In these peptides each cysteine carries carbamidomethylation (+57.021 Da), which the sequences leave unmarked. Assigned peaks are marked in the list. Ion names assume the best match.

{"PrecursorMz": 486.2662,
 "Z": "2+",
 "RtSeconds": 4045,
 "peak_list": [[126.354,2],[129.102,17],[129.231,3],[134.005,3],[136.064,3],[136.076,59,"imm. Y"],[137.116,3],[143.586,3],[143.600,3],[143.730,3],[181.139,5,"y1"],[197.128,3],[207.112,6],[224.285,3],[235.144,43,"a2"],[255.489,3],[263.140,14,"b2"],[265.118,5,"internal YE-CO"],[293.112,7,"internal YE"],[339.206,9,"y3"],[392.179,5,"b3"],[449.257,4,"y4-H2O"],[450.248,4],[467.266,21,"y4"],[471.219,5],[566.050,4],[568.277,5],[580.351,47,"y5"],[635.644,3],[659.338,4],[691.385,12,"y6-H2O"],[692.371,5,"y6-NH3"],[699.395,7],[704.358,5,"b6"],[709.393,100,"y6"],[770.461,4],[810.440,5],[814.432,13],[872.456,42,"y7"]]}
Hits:
1. VYELQASR(+6)	99%
PTMs: a heavy SILAC label on R8
Theoretical neutral mass: 970.5179 Da
Precursor mass error: -0.1 ppm
Share of listed intensity explained: 78%
Bonds covered: 7 of 7
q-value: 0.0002
Organism: Homo sapiens
Observed mass: 970.518 Da
Order not shown by the fragments: none

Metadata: The sample analysed here came from Homo sapiens. Sample details: strain: HEK293T; material: cells; extract: FLAG pull-down of PP7-tagged RNA. The proteins had been digested by trypsin. The measurements used Orbitrap Fusion as the mass spectrometer and HCD for fragmentation.